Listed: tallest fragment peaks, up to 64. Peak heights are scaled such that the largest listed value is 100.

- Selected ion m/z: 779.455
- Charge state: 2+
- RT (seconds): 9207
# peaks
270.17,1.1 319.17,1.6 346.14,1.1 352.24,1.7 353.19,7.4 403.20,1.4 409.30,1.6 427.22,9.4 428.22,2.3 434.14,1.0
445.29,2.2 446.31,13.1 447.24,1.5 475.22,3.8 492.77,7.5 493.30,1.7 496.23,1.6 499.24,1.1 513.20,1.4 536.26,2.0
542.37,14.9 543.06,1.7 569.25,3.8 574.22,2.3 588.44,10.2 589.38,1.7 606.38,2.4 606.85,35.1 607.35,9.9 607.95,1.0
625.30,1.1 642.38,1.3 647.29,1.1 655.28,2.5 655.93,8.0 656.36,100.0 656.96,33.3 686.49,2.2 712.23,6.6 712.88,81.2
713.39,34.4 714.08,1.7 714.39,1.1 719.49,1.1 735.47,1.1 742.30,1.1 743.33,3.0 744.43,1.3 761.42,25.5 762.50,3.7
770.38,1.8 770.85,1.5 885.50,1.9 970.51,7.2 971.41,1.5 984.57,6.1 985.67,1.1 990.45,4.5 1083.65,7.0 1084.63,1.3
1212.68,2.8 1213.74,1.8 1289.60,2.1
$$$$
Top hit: [+304.2071]-AVIPEAVVEVLD 90%
Mods: a TMTpro tag on the N-terminus; Elemental formula: C65[13C]7H121N13[15N]2O22; Share of listed intensity explained: 7%; Bond coverage: 3 of 11; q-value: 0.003; Protein match: Protein arginine N-methyltransferase 3 (PRMT3, O60678); Position in protein: 397-408; Organism: Homo sapiens; Observed mass: 1556.895 Da
Explained peaks: b3 = 588.44, y9 = 970.51, b7 = 984.57, b9 = 1212.68, y6-H2O = 655.28, y5 = 574.22, b9 isotope = 1213.74, b3 isotope = 589.38, y9 isotope = 971.41, b7 isotope = 985.67

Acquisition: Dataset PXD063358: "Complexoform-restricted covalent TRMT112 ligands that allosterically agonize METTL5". Species of origin: Homo sapiens. Experimental condition: strain: Ramos; material: cells; extract: streptavidin enrichment of probe-labelled proteins (protein-directed ABPP); method: TMT multiplex, MS3, Orbitrap; multiplexed conditions: DMSO or competitors FWG-1A, FWG-1B, FWG-2A, FWG-2B (50 µM, 3 h) followed by alkyne probes FWG-3A, FWG-3B, FWG-4A, FWG-4B (10 µM, 1 h); fraction: 05. The protein sample was treated with trypsin for digestion. Fragmentation by CID. Low-resolution MS/MS; allow 0.5 m/z on fragment masses.